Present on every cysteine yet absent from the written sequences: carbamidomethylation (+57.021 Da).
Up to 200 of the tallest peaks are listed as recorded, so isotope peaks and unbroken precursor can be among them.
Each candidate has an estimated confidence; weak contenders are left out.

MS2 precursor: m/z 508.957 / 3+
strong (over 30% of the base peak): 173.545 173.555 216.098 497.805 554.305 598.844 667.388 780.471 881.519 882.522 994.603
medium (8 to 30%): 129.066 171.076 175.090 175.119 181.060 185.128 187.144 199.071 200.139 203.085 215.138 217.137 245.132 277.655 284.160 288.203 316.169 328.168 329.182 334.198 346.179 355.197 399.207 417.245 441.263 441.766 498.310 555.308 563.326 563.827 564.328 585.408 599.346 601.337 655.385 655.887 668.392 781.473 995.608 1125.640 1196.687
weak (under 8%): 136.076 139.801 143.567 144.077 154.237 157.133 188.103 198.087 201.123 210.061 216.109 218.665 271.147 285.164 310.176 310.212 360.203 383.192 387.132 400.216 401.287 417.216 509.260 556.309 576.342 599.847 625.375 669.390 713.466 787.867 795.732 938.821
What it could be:
1. TNIAMLTILHEIR | near certain
Mods: none
Formula: C67H117N19O19S
Calculated monoisotopic mass: 1523.8494 Da
Intensity explained: 74%
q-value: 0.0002
Measured neutral mass: 1523.849 Da
Fragment ions:
157.133	internal-IA-CO
175.090	internal-AM-CO
175.119	y1
185.128	internal-IA
187.144	internal-LT-CO
188.103	a2
198.087	b2-H2O
199.071	b2-NH3
203.085	internal-AM
215.138	internal-LT
216.098	b2
217.137	internal-ML-CO
245.132	internal-ML
277.655	y4 2+
288.203	y2
316.169	internal-IAM
328.168	internal-MLT-H2O
329.182	b3
334.198	y5 2+
346.179	internal-MLT
383.192	b4-NH3
400.216	b4
417.216	internal-AMLT
417.245	y3
441.263	y7 2+
441.766	y7 2+ M+1
497.805	y8 2+
498.310	y8 2+ M+1
554.305	y4
555.308	y4 M+1
556.309	y4 M+2
563.326	y9 2+
563.827	y9 2+ M+1
564.328	y9 2+ M+2
598.844	y10 2+
599.346	y10 2+ M+1
599.847	y10 2+ M+2
655.385	y11 2+
655.887	y11 2+ M+1
667.388	y5
668.392	y5 M+1
669.390	y5 M+2
780.471	y6
781.473	y6 M+1
881.519	y7
882.522	y7 M+1
994.603	y8
995.608	y8 M+1
1125.640	y9
1196.687	y10

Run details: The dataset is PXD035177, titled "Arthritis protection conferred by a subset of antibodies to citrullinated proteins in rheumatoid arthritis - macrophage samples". Organism(s): Mus musculus. Sample conditions: material: macrophage protein extract; treatment: LPS stimulation overnight; dose: 500 ng/ml LPS; extract: immunoprecipitation with biotinylated monoclonal antibody. The digest was prepared with trypsin. Peptides were fragmented with HCD and the spectra were recorded on Orbitrap Fusion Lumos.